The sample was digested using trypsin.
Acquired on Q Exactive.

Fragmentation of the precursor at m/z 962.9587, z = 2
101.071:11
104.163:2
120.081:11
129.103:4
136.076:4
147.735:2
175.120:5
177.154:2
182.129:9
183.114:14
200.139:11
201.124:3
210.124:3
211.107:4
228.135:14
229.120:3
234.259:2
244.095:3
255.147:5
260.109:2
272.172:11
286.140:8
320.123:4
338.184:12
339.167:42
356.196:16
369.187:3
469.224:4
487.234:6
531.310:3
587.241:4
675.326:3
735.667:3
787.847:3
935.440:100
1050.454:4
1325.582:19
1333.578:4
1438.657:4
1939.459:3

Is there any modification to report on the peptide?
No, none.

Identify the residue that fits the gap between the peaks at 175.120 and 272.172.
It works out to 97.052, which fits proline (P) (residue mass 97.053).

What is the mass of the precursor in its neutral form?
Taking the proton mass 1.00728 off the m/z and then multiplying by 2 gives 1923.903 Da.

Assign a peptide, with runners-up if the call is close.
QVQMIFQDPYASMNPR (prob. 99%)

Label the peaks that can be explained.
ion	m/z
a1	101.07
Imm-F	120.08
Imm-Y	136.08
y1	175.12
a2	200.14
b2-18	210.12
b2-17	211.11
b2	228.14
int(QD)	244.10
y2-17	255.15
int(QM)	260.11
y2	272.17
b3-18	338.18
b3-17	339.17
b3	356.20
y3-17	369.19
b4-18	469.22
b4	487.23
y6	675.33
y8	935.44
y9	1050.45
y11	1325.58

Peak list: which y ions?
y1, y2, y6, y8, y9 and y11.

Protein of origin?
ABC transporter ATP-binding protein (FUT82_05575, A0AAE6ISG5, Treponema phagedenis), residues 112 to 127 (shared; other genes: 2).

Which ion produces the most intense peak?
m/z 935.440: y8, the last 8 residues (PYASMNPR), charge 1+.

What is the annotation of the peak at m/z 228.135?
Ion: b2. m/z: 228.135. Corresponds to the first 2 residues (QV), charge 1+.